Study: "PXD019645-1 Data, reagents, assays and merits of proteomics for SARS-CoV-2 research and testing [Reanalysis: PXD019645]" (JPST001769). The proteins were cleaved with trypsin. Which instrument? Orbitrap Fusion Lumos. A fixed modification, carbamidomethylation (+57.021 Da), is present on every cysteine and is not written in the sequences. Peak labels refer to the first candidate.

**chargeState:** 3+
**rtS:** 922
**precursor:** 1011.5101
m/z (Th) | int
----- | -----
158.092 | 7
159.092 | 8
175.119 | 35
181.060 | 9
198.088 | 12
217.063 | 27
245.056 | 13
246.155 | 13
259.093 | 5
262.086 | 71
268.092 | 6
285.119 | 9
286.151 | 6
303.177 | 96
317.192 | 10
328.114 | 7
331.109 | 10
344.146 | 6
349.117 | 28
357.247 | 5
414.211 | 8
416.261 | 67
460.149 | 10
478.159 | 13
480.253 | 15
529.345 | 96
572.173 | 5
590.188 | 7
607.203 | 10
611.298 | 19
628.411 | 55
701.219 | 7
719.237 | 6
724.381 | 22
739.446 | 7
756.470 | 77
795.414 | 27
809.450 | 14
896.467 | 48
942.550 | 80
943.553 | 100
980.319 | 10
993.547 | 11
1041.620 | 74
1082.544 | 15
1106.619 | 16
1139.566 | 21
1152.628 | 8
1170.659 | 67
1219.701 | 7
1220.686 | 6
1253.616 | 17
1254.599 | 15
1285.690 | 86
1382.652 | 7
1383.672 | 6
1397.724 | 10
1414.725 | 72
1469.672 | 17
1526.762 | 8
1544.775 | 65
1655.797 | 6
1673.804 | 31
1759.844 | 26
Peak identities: y(8) at 896.467; y(1) at 175.119; y(7) at 795.414; y(6) at 724.381; y(10) at 1139.566; y(5) at 611.298; y(13) at 1469.672; y(11) at 1253.616; b(11) at 1106.619; y(9) at 1082.544; y(4) at 480.253; b(8) at 809.450; y(2) at 246.155; y(3) at 317.192; Imm-W at 159.092; y(12) at 1382.652; b(12) at 1219.701; y(1)-NH3 at 158.092
First choice: LTGILSHSPSLLNETSENGWTALMYAAR, probability 0.99
Chemical formula: C133H210N36O43S
Precursor error: +0.4 ppm
Backbone bonds with an ion: 16 of 27
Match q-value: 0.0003
Neutral mass: 3031.508 Da
Order not fixed by the main ion series: L1-S8, P9-L11, N13-T15